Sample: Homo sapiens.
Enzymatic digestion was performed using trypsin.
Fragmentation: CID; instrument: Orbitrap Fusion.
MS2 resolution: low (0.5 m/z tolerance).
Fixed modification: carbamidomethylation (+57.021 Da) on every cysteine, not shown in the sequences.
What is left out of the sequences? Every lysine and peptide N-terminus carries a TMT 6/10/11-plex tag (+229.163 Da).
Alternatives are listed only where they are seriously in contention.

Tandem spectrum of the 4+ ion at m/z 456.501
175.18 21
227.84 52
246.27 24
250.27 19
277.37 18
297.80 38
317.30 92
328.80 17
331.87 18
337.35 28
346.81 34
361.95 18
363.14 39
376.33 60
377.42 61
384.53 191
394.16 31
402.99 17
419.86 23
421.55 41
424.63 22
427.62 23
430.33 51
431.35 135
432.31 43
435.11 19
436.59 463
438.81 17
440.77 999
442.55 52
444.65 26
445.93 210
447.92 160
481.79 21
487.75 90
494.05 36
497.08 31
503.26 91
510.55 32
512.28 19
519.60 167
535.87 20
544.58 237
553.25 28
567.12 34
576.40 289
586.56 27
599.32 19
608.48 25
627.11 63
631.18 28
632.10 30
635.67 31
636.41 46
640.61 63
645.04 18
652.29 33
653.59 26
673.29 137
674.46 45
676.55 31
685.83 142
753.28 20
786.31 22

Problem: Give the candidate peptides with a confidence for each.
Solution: SNLELM[Oxidation]HTVVHAAR (confident, 99%)

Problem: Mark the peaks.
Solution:
175.18,y1
246.27,y2
317.30,y3 or b1
377.42,y7++
384.53,y10+++
431.35,b2
432.31,b2 13C
445.93,y8++
503.26,y13+++ or b11+++
519.60,y9++
535.87,b7++
586.56,b8++
640.61,y11++
685.83,b10++

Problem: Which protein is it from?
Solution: Protein Wnt-11 (WNT11, O96014), residues 61 to 74.

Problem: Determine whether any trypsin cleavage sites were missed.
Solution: No.

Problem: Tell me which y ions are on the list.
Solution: y1, y2, y7, y8, y9, y10 and y11.

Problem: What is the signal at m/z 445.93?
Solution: The identity of the m/z 445.93 peak is y8++: the last 8 residues (HTVVHAAR), charge 2+.